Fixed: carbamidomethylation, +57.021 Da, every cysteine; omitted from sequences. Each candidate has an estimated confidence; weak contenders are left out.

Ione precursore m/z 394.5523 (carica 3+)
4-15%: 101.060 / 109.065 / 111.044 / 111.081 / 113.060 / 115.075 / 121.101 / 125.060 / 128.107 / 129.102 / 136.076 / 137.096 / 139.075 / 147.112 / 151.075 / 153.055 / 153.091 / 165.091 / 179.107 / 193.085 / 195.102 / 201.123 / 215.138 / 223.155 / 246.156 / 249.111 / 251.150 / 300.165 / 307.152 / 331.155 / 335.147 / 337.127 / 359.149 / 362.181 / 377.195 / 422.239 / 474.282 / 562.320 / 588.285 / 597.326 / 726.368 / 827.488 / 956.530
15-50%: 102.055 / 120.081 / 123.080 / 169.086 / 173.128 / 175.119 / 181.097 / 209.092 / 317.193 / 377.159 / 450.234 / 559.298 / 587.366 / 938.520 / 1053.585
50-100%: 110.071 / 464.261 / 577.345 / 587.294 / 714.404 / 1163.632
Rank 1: QPEIHLFAAR (near certain)
Modified residues: none
Molecular formula: C54H84N16O14
Explained intensity: 52%
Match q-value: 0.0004
Observed mass: 1180.635 Da
Residues the ladder does not order: none
Fragment ions:
102.055 imm E
110.071 imm H
120.081 imm F
175.119 y1
209.092 b2-NH3
223.155 internal IH-CO
246.156 y2
251.150 internal IH
300.165 y3-NH3
317.193 y3
450.234 b4-H2O
464.261 y4
577.345 y5
587.294 b5-H2O
714.404 y6
827.488 y7
938.520 y8-H2O
956.530 y8
1053.585 y9

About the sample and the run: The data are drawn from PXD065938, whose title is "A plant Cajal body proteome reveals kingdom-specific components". Organism of origin: Nicotiana benthamiana. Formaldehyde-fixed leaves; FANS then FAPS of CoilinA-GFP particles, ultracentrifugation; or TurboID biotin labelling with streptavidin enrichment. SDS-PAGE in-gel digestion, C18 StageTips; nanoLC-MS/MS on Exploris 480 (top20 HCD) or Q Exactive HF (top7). Recorded for this sample: material: leaf nuclear fractions and isolated Cajal bodies; extract: fluorescence-activated sorted nuclei and particles, crosslink reversed; method: label-free, Orbitrap Exploris 480, top20 HCD; pooled peak list. Proteins were digested with trypsin. The software merged each recognised isotope cluster into one peak at charge 1.